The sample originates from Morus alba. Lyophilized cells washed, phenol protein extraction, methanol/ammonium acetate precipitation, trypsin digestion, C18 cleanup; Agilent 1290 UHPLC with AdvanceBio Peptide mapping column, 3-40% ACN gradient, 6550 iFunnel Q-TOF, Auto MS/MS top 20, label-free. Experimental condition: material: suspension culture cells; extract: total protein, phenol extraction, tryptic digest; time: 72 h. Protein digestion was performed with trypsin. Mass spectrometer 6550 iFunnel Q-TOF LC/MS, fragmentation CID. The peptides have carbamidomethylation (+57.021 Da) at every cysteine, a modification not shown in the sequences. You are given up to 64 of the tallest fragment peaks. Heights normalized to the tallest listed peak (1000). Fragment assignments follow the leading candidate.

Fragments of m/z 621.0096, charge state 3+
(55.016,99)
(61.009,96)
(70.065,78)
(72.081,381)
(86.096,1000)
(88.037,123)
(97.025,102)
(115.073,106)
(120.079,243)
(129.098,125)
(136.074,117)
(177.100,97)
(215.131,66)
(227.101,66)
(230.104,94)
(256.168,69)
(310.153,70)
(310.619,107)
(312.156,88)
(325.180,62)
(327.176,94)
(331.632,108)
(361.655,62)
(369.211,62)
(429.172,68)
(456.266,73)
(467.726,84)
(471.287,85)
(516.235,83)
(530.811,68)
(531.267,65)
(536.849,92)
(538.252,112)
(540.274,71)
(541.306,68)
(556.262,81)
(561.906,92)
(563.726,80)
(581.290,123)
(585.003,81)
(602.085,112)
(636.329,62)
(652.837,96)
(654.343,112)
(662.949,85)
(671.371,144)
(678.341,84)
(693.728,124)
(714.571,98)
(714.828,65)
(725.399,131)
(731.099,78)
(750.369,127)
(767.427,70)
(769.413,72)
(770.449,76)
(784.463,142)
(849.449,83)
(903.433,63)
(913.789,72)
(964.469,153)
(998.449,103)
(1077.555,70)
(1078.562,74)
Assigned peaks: {"y5": 636.33, "y6": 750.37, "y7": 849.45, "y8": 964.47, "y9": 1077.56, "y11^2": 652.84, "b7": 671.37, "b8": 784.46, "y5-NH3^2": 310.15, "b7-NH3": 654.34, "b8-NH3": 767.43, "imm. V": 72.08, "imm. L/I": 86.10, "imm. F": 120.08, "y9 iso1": 1078.56}
Potential peptides:
#1 ITAGITNLLDVNFNVEK | good, 90%
Mods: none | Molecular formula: C83H137N21O27 | Error: +4.1 ppm | Matched intensity: 40% | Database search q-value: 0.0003 | Neutral mass: 1860.007 Da | Residues the ladder does not order: I1-T6, F13-K17